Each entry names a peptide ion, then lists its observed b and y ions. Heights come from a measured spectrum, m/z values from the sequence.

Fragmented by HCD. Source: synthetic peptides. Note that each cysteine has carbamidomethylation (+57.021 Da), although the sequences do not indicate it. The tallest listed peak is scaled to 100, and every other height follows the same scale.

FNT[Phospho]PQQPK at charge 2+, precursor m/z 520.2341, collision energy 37
- 147.11 | 85 (y1),
- 244.17 | 69 (y2),
- 262.12 | 29 (b2),
- 299.17 | 31 (y5(2+)),
- 372.22 | 22 (y3),
- 443.13 | 13 (b3),
- 500.28 | 17 (y4),
- 597.34 | 100 (y5)

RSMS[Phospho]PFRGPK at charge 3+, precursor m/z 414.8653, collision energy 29
- 147.11 | 37 (y1),
- 244.14 | 14 (b2),
- 244.17 | 21 (y2),
- 301.19 | 16 (y3),
- 351.21 | 100 (y6(2+)),
- 375.18 | 19 (b3),
- 457.29 | 24 (y4),
- 471.70 | 27 (b7(2+)),
- 500.23 | 31 (y8(2+)),
- 604.36 | 67 (y5),
- 701.41 | 20 (y6)

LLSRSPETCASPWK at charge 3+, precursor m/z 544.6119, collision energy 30
- 147.11 | 5 (y1),
- 227.18 | 10 (b2),
- 333.19 | 3 (y2),
- 374.68 | 3 (y6(2+)),
- 392.22 | 2 (b7(2+)),
- 425.20 | 3 (y7(2+)),
- 430.24 | 20 (y3),
- 442.75 | 2 (b8(2+)),
- 517.28 | 10 (y4),
- 557.34 | 1 (b5),
- 558.28 | 1 (b10(2+)),
- 588.31 | 11 (y5),
- 659.81 | 2 (y11(2+)),
- 703.33 | 100 (y12(2+)),
- 748.34 | 11 (y6),
- 759.87 | 42 (y13(2+)),
- 783.44 | 10 (b7),
- 849.39 | 10 (y7),
- 884.48 | 4 (b8),
- 978.43 | 2 (y8),
- 1075.49 | 1 (y9)

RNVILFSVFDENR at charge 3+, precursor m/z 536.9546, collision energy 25
- 175.12 | 1 (y1),
- 242.16 | 2 (b4(2+)),
- 289.16 | 5 (y2),
- 298.70 | 4 (b5(2+)),
- 340.65 | 14 (y5(2+)),
- 370.22 | 6 (b3),
- 372.23 | 5 (b6(2+)),
- 390.19 | 5 (y6(2+)),
- 415.75 | 8 (b7(2+)),
- 418.20 | 12 (y3),
- 433.70 | 1 (y7(2+)),
- 483.30 | 19 (b4),
- 507.24 | 2 (y8(2+)),
- 533.23 | 35 (y4),
- 596.39 | 42 (b5),
- 680.30 | 100 (y5),
- 743.46 | 19 (b6),
- 779.37 | 16 (y6),
- 830.49 | 24 (b7),
- 866.40 | 22 (y7),
- 929.56 | 18 (b8),
- 1013.47 | 6 (y8),
- 1126.55 | 1 (y9)

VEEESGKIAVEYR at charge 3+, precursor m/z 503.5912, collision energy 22
- 175.12 | 1 (y1),
- 229.12 | 31 (b2),
- 283.65 | 2 (y4(2+)),
- 338.18 | 5 (y2),
- 358.16 | 3 (b3),
- 375.71 | 2 (y6(2+)),
- 380.18 | 1 (b7(2+)),
- 467.22 | 6 (y3),
- 472.24 | 4 (b9(2+)),
- 487.20 | 2 (b4),
- 511.79 | 9 (y9(2+)),
- 566.29 | 8 (y4),
- 574.24 | 1 (b5),
- 576.31 | 14 (y10(2+)),
- 637.33 | 7 (y5),
- 640.83 | 100 (y11(2+)),
- 705.35 | 43 (y12(2+)),
- 750.41 | 3 (y6),
- 759.35 | 3 (b7),
- 872.44 | 1 (b8),
- 943.47 | 2 (b9)

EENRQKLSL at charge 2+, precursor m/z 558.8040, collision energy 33
- 132.10 | 13 (y1),
- 219.13 | 60 (y2),
- 259.09 | 6 (b2),
- 332.22 | 6 (y3),
- 393.20 | 7 (b6(2+)),
- 429.76 | 18 (y7(2+)),
- 449.74 | 100 (b7(2+)),
- 460.31 | 5 (y4),
- 493.26 | 56 (b8(2+)),
- 494.28 | 9 (y8(2+)),
- 529.24 | 12 (b4),
- 588.37 | 2 (y5),
- 657.30 | 21 (b5),
- 744.47 | 2 (y6),
- 785.39 | 69 (b6),
- 858.52 | 13 (y7),
- 898.47 | 30 (b7),
- 985.51 | 3 (b8),
- 987.56 | 1 (y8)

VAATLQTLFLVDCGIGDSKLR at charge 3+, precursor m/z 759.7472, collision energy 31
- 171.11 | 100 (b2),
- 175.12 | 20 (y1),
- 242.15 | 50 (b3),
- 252.17 | 3 (y4(2+)),
- 288.20 | 8 (y2),
- 338.19 | 5 (y6(2+)),
- 343.20 | 40 (b4),
- 394.73 | 2 (y7(2+)),
- 416.30 | 6 (y3),
- 423.25 | 5 (y8(2+)),
- 456.28 | 9 (b5),
- 503.26 | 14 (y9(2+)),
- 503.33 | 45 (y4),
- 560.77 | 15 (y10(2+)),
- 584.34 | 3 (b6),
- 610.31 | 17 (y11(2+)),
- 618.36 | 10 (y5),
- 666.85 | 28 (y12(2+)),
- 675.38 | 64 (y6),
- 685.39 | 7 (b7),
- 740.38 | 44 (y13(2+)),
- 788.46 | 11 (y7),
- 796.93 | 26 (y14(2+)),
- 798.47 | 3 (b8),
- 845.48 | 45 (y8),
- 847.45 | 44 (y15(2+)),
- 911.48 | 36 (y16(2+)),
- 945.54 | 6 (b9),
- 968.02 | 22 (y17(2+)),
- 1005.51 | 57 (y9),
- 1018.55 | 17 (y18(2+)),
- 1054.06 | 20 (y19(2+)),
- 1089.58 | 11 (y20(2+)),
- 1120.54 | 100 (y10),
- 1219.61 | 65 (y11),
- 1332.69 | 44 (y12),
- 1479.76 | 41 (y13),
- 1592.85 | 14 (y14),
- 1693.89 | 9 (y15),
- 1821.95 | 2 (y16)

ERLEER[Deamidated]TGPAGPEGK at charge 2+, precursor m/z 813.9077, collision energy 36
- 147.11 | 15 (y1),
- 204.13 | 97 (y2),
- 286.15 | 14 (b2),
- 333.18 | 9 (y3),
- 399.24 | 8 (b3),
- 430.23 | 84 (y4),
- 486.74 | 1 (b8(2+)),
- 487.25 | 100 (y5),
- 528.28 | 25 (b4),
- 535.27 | 2 (b9(2+)),
- 558.29 | 14 (y6),
- 655.34 | 38 (y7),
- 657.32 | 29 (b5),
- 712.36 | 49 (y8),
- 749.39 | 2 (y14(2+)),
- 813.41 | 60 (y9),
- 814.41 | 72 (b6),
- 915.45 | 9 (b7),
- 972.47 | 24 (b8),
- 1140.56 | 23 (b10),
- 1197.59 | 32 (b11),
- 1341.66 | 2 (y13),
- 1423.68 | 8 (b13)

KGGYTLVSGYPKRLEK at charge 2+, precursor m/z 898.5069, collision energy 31
- 147.11 | 12 (y1),
- 406.21 | 12 (b4),
- 507.26 | 12 (b5),
- 620.34 | 31 (b6),
- 704.39 | 6 (b13(2+)),
- 719.41 | 44 (b7),
- 770.49 | 38 (y6),
- 805.95 | 12 (y14(2+)),
- 806.44 | 12 (b8),
- 825.45 | 44 (b15(2+)),
- 834.46 | 100 (y15(2+)),
- 863.46 | 12 (b9),
- 933.55 | 12 (y7),
- 990.57 | 38 (y8),
- 1026.53 | 12 (b10),
- 1077.61 | 100 (y9),
- 1176.67 | 56 (y10),
- 1289.76 | 19 (y11),
- 1390.81 | 25 (y12),
- 1667.91 | 6 (y15)

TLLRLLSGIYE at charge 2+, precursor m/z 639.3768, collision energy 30
- 148.06 | 24 (y1),
- 215.14 | 4 (b2),
- 311.12 | 85 (y2),
- 427.78 | 4 (b8(2+)),
- 484.32 | 4 (b4),
- 597.41 | 3 (b5),
- 710.49 | 13 (b6),
- 797.52 | 7 (b7),
- 854.55 | 35 (b8),
- 950.53 | 2 (y8),
- 967.63 | 100 (b9),
- 1063.61 | 7 (y9),
- 1130.69 | 14 (b10)

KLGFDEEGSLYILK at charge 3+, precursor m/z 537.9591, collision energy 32
- 147.11 | 39 (y1),
- 187.14 | 1 (y3(2+)),
- 242.19 | 21 (b2),
- 260.20 | 65 (y2),
- 268.68 | 4 (y4(2+)),
- 281.16 | 2 (b5(2+)),
- 299.21 | 6 (b3),
- 325.22 | 10 (y5(2+)),
- 345.68 | 2 (b6(2+)),
- 368.73 | 2 (y6(2+)),
- 373.28 | 39 (y3),
- 410.20 | 2 (b7(2+)),
- 446.28 | 18 (b4),
- 526.29 | 2 (y9(2+)),
- 536.34 | 100 (y4),
- 561.30 | 75 (b5),
- 649.43 | 46 (y5),
- 690.35 | 87 (b6),
- 736.46 | 32 (y6),
- 742.39 | 1 (y13(2+)),
- 793.48 | 100 (y7),
- 819.39 | 14 (b7),
- 876.41 | 13 (b8),
- 922.52 | 18 (y8),
- 963.44 | 15 (b9),
- 1051.57 | 2 (y9),
- 1076.53 | 6 (b10),
- 1239.59 | 6 (b11)

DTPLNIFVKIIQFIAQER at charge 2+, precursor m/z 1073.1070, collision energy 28
- 175.12 | 16 (y1),
- 304.16 | 8 (y2),
- 314.13 | 3 (b3),
- 427.22 | 8 (b4),
- 432.22 | 8 (y3),
- 503.26 | 22 (y4),
- 541.26 | 23 (b5),
- 616.34 | 10 (y5),
- 654.35 | 40 (b6),
- 672.90 | 2 (y11(2+)),
- 746.44 | 9 (y12(2+)),
- 763.41 | 23 (y6),
- 801.41 | 16 (b7),
- 802.98 | 8 (y13(2+)),
- 860.00 | 12 (y14(2+)),
- 891.47 | 32 (y7),
- 900.48 | 26 (b8),
- 965.07 | 100 (y16(2+)),
- 1004.55 | 52 (y8),
- 1015.59 | 81 (y17(2+)),
- 1028.58 | 2 (b9),
- 1117.64 | 57 (y9),
- 1141.66 | 24 (b10),
- 1245.73 | 49 (y10),
- 1254.75 | 11 (b11),
- 1344.80 | 23 (y11),
- 1382.80 | 6 (b12),
- 1491.87 | 40 (y12),
- 1604.95 | 6 (y13),
- 1719.00 | 2 (y14)

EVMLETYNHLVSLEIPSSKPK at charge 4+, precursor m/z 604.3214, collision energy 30
- 147.11 | 2 (y1),
- 229.12 | 14 (b2),
- 244.17 | 8 (y2),
- 322.19 | 65 (y6(2+)),
- 360.16 | 5 (b3),
- 372.26 | 1 (y3),
- 378.73 | 4 (y7(2+)),
- 459.29 | 5 (y4),
- 546.32 | 14 (y5),
- 602.29 | 1 (b5),
- 643.38 | 100 (y6),
- 756.46 | 6 (y7),
- 856.47 | 2 (y15(2+)),
- 885.50 | 5 (y8),
- 907.00 | 3 (y16(2+)),
- 971.52 | 8 (y17(2+)),
- 1028.06 | 1 (y18(2+)),
- 1085.62 | 4 (y10)